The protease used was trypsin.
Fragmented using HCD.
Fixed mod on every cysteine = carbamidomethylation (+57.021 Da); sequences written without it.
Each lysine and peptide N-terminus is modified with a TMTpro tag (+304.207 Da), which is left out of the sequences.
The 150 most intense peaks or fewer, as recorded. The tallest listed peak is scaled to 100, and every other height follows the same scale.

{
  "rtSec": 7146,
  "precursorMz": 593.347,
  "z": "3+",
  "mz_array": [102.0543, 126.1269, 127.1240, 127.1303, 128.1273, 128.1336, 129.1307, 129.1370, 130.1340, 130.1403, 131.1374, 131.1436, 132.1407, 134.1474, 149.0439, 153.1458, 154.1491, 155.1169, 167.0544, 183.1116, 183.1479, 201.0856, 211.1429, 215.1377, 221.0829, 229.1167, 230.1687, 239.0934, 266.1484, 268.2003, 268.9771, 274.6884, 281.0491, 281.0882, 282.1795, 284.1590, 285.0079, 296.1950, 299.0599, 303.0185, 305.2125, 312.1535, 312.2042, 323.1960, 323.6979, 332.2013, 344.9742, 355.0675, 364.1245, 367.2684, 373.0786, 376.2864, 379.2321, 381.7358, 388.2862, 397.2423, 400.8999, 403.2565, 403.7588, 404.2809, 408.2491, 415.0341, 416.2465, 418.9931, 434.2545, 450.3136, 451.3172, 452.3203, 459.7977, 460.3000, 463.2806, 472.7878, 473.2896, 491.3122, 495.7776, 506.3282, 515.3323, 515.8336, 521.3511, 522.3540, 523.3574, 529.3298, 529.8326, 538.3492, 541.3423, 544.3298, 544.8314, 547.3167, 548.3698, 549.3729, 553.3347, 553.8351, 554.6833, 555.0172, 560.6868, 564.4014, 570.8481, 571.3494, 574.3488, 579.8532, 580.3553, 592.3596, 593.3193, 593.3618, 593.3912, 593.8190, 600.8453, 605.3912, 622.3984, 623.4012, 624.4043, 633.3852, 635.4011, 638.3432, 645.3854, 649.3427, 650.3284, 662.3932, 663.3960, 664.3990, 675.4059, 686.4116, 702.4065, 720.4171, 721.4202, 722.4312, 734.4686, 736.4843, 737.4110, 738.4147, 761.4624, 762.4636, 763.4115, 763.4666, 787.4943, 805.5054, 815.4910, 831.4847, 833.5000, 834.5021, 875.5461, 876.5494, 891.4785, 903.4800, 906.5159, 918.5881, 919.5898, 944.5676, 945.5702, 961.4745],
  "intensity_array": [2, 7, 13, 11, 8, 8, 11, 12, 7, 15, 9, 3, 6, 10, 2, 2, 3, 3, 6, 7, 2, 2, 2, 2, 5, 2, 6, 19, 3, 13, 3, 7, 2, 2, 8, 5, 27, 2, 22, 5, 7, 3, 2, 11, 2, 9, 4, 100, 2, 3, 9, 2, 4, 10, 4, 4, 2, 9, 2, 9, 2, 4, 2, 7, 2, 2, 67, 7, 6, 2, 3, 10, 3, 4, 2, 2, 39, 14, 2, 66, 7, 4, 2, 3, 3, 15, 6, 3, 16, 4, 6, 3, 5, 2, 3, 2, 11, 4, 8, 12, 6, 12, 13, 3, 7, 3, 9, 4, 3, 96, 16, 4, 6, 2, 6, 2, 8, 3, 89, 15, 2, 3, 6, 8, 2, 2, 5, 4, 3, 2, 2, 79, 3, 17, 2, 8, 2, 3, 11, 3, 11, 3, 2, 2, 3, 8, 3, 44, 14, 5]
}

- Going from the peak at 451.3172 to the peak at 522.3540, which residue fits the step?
  The step is 71.0368; alanine (A) has residue mass 71.0371 and matches it.

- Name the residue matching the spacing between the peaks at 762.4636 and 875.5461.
  Taking the difference yields 113.0825, in agreement with leucine or isoleucine (L/I), residue mass 113.0841.

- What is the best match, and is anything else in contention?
  VSTAVLS[Phospho]ITAK
P(correct): 99%

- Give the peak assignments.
  y3 (623.4012) | b4 (663.3960) | b5 (762.4636) | y1 (451.3172) | y2 (522.3540) | b7-H3PO4 (944.5676) | b5+i (763.4666) | y3+i (624.4043) | b4+i (664.3990) | tag reporter (130.1403) | b7-H3PO4+i (945.5702) | tag reporter (127.1240) | tag reporter (129.1370) | tag reporter (127.1303) | b6 (875.5461) | tag reporter (129.1307) | tag reporter (134.1474) | b1 (404.2809) | y5-H3PO4^2 (403.2565) | tag reporter (131.1374) | b3-H2O (574.3488) | y6-H3PO4 (918.5881) | tag reporter (128.1336) | tag reporter (128.1273) | y5-H3PO4 (805.5054) | y2+i (523.3574) | tag reporter (130.1340) | tag reporter (126.1269) | intact tag (305.2125) | y1+i (452.3203) | tag reporter (132.1407) | b4-H2O (645.3854) | a4 (635.4011) | y6-H3PO4^2 (459.7977) | a5 (734.4686) | y4 (736.4843) | y3-H2O (605.3912) | b2 (491.3122) | b6+i (876.5494) | tag reporter (131.1436) | prec-H3PO4^3 (560.6868) | y6-H3PO4+i (919.5898) | internal-LS[Phospho] (281.0882) | y5-H3PO4^2+i (403.7588) | internal-IT (215.1377) | y5 (903.4800) | y3^2 (312.2042) | y6-H3PO4^2+i (460.3000) | a1 (376.2864)